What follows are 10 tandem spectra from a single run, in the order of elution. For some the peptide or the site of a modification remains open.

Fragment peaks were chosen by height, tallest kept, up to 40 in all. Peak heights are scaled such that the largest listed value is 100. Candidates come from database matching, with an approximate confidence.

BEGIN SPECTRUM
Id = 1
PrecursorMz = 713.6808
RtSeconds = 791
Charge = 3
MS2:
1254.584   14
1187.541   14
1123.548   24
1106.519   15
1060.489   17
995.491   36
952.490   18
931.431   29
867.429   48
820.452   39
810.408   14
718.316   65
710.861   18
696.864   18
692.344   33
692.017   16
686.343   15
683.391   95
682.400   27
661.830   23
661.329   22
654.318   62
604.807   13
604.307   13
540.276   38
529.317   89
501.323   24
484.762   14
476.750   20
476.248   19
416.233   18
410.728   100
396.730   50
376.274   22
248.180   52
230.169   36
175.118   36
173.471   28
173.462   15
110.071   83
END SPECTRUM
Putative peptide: [+229.1629]-EGIPGHMQQGGVPSPM[+15.9949]DR as its M+1 isotope, 0.99
Modifications: a TMT 6/10/11-plex tag on the N-terminus and oxidation on M16; Chemical formula: C86[13C]4H145N26[15N]O29S2; Monoisotopic mass: 2137.0247 Da; Explained intensity: 76%; Protein match: ATP-dependent 6-phosphofructokinase (CTHT_0014530, G0S1R4)
Fragment matches:
ion	m/z
immonium H	110.071
y1	175.118
intact tag	230.169
b6++	410.728
b2	416.233
b7++	476.248
b7++ isotope	476.750
a3	501.323
b3	529.317
b8++	540.276
b9++	604.307
b9++ isotope	604.807
y6-CH4SO	654.318
b11++	661.329
b11++ isotope	661.830
b5	683.391
precursor-CH4SO+++	692.017
b12++	710.861
y6	718.316
y8-CH4SO	810.408
b6	820.452
y9-CH4SO	867.429
y9	931.431
y10-CH4SO	995.491
y11-CH4SO	1123.548
y11	1187.541
y12-CH4SO	1254.584

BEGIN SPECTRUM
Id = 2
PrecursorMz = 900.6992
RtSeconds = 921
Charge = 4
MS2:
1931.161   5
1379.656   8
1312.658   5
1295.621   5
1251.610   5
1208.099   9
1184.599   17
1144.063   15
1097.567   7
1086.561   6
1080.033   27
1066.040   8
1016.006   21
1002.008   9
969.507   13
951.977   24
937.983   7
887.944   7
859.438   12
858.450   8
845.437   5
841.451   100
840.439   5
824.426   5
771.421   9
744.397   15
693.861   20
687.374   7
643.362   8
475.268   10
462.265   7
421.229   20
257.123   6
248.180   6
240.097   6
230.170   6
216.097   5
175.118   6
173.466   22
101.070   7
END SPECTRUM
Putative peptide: [+229.1629]-TGSPAQSIDSGRPSFGQQQQQSQQPGPQSSLR as its M+1 isotope, 0.99
Modifications: a TMT 6/10/11-plex tag on the N-terminus; Chemical formula: C146[13C]4H241N48[15N]O54; Monoisotopic mass: 3597.7723 Da; Explained intensity: 86%; Protein match: Putative exocyst complex component sec3 protein (CTHT_0043330, G0S8T7)
Fragment matches:
ion	m/z
immonium Q	101.070
y1	175.118
int. QS	216.097
intact tag	230.170
int. QQ	257.123
y8++	421.229
y4	462.265
b3	475.268
b5	643.362
y6	687.374
b12++	693.861
y7	744.397
b6	771.421
y8-NH3	824.426
b7-H2O	840.439
y8	841.451
b7	858.450
b15++	859.438
b16++	887.944
b17++	951.977
y9	969.507
b18++	1016.006
b19++	1080.033
b9	1086.561
y10	1097.567
b20++	1144.063
y11	1184.599
b21++	1208.099
b22++	1251.610
y12-NH3	1295.621
y12	1312.658
b24++	1379.656

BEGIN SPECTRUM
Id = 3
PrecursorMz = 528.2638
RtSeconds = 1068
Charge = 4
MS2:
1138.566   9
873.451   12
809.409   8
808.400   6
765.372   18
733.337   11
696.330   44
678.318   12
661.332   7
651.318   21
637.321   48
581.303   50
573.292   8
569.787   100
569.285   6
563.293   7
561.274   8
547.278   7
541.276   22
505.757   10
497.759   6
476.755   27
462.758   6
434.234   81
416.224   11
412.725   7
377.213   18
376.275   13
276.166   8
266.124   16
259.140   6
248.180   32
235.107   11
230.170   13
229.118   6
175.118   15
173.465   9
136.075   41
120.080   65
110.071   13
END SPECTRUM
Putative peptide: [+229.1629]-AH[+57.0215]ESLQEGYLDFGTTR, 0.55; or [+229.1629]-AHE[+57.0215]SLQEGYLDFGTTR, 0.10
The fragments leave the site open.
Fragment matches under the best match:
ion	m/z
immonium H	110.071
immonium F	120.080
immonium Y	136.075
y1	175.118
int. LD	229.118
intact tag	230.170
y2-NH3	259.140
y2	276.166
y3	377.213
b5++	412.725
y4-H2O	416.224
y4	434.234
b6++	476.755
b7++	541.276
b8-NH3++	561.274
y5-H2O	563.293
b8++	569.787
y5	581.303
b9++	651.318
y6-H2O	678.318
y6	696.330
b11++	765.372
y7	809.409
b8	1138.566

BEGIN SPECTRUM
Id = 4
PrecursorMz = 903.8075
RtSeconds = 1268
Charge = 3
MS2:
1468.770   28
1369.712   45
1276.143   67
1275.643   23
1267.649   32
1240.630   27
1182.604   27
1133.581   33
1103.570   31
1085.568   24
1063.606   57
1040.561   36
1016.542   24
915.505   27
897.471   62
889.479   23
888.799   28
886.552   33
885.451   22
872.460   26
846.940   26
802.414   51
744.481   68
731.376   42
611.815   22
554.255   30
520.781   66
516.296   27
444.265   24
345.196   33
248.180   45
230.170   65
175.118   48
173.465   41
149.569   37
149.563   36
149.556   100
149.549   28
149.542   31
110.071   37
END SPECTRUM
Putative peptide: [+229.1629]-DVSAEALTSHVTLDK[+229.1629]ESYER as its M+1 isotope, 0.99
Modifications: a TMT 6/10/11-plex tag on the N-terminus and a TMT 6/10/11-plex tag on K15; Chemical formula: C111[13C]8H192N28[15N]2O41; Monoisotopic mass: 2707.4070 Da; Explained intensity: 53%; Protein match: AMP-activated protein kinase glycogen-binding domain-containing protein (CTHT_0046280, G0S9L1)
Fragment matches:
ion	m/z
immonium H	110.071
y1	175.118
intact tag	230.170
b1	345.196
b2	444.265
y6++	520.781
y4	554.255
b10-H2O++	611.815
b5	731.376
b6	802.414
y12++	846.940
y13++	897.471
b7	915.505
b8	1016.542
y6	1040.561
b9-H2O	1085.568
b9	1103.570
y19++	1182.604
b10	1240.630
b19++	1267.649
y9	1369.712
y10	1468.770

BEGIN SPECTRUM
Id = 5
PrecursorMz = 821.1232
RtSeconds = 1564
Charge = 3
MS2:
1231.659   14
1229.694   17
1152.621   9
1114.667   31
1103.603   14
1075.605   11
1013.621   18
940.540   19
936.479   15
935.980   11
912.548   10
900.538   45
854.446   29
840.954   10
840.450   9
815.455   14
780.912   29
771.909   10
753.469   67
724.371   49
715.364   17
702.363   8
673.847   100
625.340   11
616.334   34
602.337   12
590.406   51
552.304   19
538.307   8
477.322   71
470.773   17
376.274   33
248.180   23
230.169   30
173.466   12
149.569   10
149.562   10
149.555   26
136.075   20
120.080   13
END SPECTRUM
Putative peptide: [+229.1629]-ERPASAVYQN[+0.9840]TLFYITK[+229.1629] as its M+1 isotope, 0.90
Modifications: a TMT 6/10/11-plex tag on the N-terminus, deamidation on N10 and a TMT 6/10/11-plex tag on K17; Chemical formula: C108[13C]8H180N24[15N]2O32; Monoisotopic mass: 2459.3466 Da; Explained intensity: 83%; Protein match: Coatomer subunit alpha (CTHT_0049000, G0SB59)
Fragment matches:
ion	m/z
immonium F	120.080
immonium Y	136.075
intact tag	230.169
y1	376.274
b7++	470.773
y2	477.322
b8++	552.304
y3	590.406
b9++	616.334
b10++	673.847
b11-H2O++	715.364
b11++	724.371
y4	753.469
b12-H2O++	771.909
b12++	780.912
b13++	854.446
y5	900.538
a7	912.548
b14++	935.980
b14++ isotope	936.479
b7	940.540
y6	1013.621
a8	1075.605
b8	1103.603
y7	1114.667
y8	1229.694
b9	1231.659

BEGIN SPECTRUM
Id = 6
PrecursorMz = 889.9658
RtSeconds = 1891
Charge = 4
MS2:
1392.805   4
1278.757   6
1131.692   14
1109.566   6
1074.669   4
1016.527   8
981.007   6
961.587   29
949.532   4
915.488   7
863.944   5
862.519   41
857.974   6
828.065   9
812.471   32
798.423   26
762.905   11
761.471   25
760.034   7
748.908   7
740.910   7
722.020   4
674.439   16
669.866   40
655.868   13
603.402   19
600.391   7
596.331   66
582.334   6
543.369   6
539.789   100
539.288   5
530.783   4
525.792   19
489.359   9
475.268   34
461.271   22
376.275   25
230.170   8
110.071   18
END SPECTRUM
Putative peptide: [+229.1629]-ITVGPDHELFWAMN[+0.9840]GAGHNFGIVTSANIK[+229.1629] as its M+1 isotope, 0.90
Modifications: a TMT 6/10/11-plex tag on the N-terminus, deamidation on N14 and a TMT 6/10/11-plex tag on K29; Chemical formula: C156[13C]8H249N39[15N]2O45S; Monoisotopic mass: 3554.8386 Da; Explained intensity: 88%; Protein match: Putative FAD binding protein (CTHT_0046740, G0S9Q6)
Fragment matches:
ion	m/z
immonium H	110.071
intact tag	230.170
y1	376.275
b7++	475.268
y2	489.359
b8-H2O++	530.783
b8++	539.789
b3	543.369
b9++	596.331
b4	600.391
y3	603.402
b10++	669.866
y4	674.439
b18+++	722.020
b19+++	760.034
y5	761.471
b11++	762.905
b12++	798.423
b6	812.471
b21+++	828.065
y15++	857.974
y6	862.519
b13++	863.944
y16++	915.488
b7	949.532
y7	961.587
y17++	981.007
y18++	1016.527
y8	1074.669
y19++	1109.566
y9	1131.692
y10	1278.757
y11	1392.805

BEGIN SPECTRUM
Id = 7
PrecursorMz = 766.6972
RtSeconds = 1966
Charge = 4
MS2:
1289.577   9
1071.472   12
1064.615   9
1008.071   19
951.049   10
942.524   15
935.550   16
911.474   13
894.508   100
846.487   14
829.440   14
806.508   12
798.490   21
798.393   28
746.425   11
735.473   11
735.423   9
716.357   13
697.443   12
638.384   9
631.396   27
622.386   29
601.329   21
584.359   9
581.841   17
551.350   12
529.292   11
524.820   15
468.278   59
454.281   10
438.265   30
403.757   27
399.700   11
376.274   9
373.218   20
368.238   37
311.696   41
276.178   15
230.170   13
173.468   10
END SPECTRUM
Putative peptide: [+229.1629]-AHIALAELNLPYK[+229.1629]EVIIDLDTPR as its M+1 isotope, 0.99
Modifications: a TMT 6/10/11-plex tag on the N-terminus and a TMT 6/10/11-plex tag on K13; Chemical formula: C135[13C]8H234N32[15N]2O39; Monoisotopic mass: 3061.7582 Da; Explained intensity: 74%; Protein match: Glutathione S-transferase-like protein (CTHT_0011210, G0S0T9)
Fragment matches:
ion	m/z
intact tag	230.170
b3++	276.178
b4++	311.696
b5++	368.238
y3	373.218
b6++	403.757
b2	438.265
b7++	468.278
b8++	524.820
b3	551.350
b9++	581.841
y5	601.329
b4	622.386
b10++	638.384
y6	716.357
b5	735.473
b6	806.508
y7	829.440
int. PYK[+229.1629]EV	846.487
y13++	894.508
b7	935.550
y8	942.524
y14++	951.049
y15++	1008.071
y16++	1064.615

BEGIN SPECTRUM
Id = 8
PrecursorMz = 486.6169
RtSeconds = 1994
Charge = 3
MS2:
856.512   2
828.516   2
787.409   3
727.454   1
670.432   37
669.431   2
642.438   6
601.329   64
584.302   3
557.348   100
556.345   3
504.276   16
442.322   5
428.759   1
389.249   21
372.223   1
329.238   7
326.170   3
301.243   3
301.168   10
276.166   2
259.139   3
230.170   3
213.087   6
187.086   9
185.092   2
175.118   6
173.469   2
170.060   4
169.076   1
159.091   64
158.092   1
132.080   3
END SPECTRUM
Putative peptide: [+229.1629]-VIDIWPDLTR as its M+1 isotope, 0.99
Modifications: a TMT 6/10/11-plex tag on the N-terminus; Chemical formula: C65[13C]4H110N15[15N]O18; Monoisotopic mass: 1455.8289 Da; Explained intensity: 93%; Protein match: Trehalase (CTHT_0056580, G0SCB0)
Fragment matches:
ion	m/z
y1-NH3	158.092
immonium W	159.091
y1	175.118
int. PD-CO	185.092
int. PD	213.087
intact tag	230.170
y2-NH3	259.139
y2	276.166
y5++	301.168
a1	301.243
int. PDL	326.170
b1	329.238
y3-NH3	372.223
y3	389.249
b2	442.322
y4	504.276
b3	557.348
y5-NH3	584.302
y5	601.329
a4	642.438
b4	670.432
y6	787.409
a5	828.516
b5	856.512

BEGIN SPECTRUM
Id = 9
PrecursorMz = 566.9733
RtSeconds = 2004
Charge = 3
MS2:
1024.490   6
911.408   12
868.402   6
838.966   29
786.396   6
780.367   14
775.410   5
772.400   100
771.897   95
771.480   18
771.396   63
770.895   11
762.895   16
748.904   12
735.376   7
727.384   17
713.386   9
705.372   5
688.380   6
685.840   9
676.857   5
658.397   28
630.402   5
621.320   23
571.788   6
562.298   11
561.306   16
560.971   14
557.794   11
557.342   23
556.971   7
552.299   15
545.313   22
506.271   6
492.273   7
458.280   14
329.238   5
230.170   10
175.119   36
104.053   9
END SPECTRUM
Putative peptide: unknown

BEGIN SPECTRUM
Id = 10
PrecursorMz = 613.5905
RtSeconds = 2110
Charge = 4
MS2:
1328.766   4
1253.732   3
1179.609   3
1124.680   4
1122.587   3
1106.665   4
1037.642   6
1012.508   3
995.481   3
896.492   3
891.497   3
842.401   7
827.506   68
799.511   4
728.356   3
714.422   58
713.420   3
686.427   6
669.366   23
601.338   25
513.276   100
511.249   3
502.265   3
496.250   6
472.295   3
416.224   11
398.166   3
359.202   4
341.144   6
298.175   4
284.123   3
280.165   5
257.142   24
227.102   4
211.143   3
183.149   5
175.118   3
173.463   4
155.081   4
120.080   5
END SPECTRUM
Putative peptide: [+229.1629]-LEELLPLSFGPENLGVPGPSR as its M+1 isotope, 0.99
Modifications: a TMT 6/10/11-plex tag on the N-terminus; Chemical formula: C109[13C]4H181N26[15N]O33; Monoisotopic mass: 2449.3420 Da; Explained intensity: 94%; Protein match: Cytidine deaminase (CTHT_0057810, G0SCN0)
Fragment matches:
ion	m/z
immonium F	120.080
int. GP	155.081
y1	175.118
int. LP-CO	183.149
int. LP	211.143
int. PE	227.102
y5++	257.142
int. PLS-H2O	280.165
int. GPE	284.123
int. PLS	298.175
int. PEN	341.144
y3	359.202
int. GPEN	398.166
y4	416.224
b2	472.295
y5-NH3	496.250
int. PLSFG	502.265
int. PENLG	511.249
y5	513.276
b3	601.338
y7	669.366
a4	686.427
b4	714.422
a5	799.511
b5	827.506
y9	896.492
b7	1037.642
b8-H2O	1106.665
y11	1122.587
b8	1124.680
y12	1179.609
b9-H2O	1253.732
b10	1328.766

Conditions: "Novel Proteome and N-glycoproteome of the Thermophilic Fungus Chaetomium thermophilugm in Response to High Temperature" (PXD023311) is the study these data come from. The biological source of the sample is Thermochaetoides thermophila. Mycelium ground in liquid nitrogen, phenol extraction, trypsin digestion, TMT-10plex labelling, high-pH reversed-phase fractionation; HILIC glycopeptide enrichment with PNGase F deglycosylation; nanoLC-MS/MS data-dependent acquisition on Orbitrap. Conditions of this sample: strain: CGMCC 3.17990; material: mycelium; medium: CCM medium; time: 3 days growth; temperature: 30, 50 and 55 °C mixed in one TMT set; fraction: 12. Digested with trypsin. Instrument = Q Exactive Plus; fragmentation = HCD.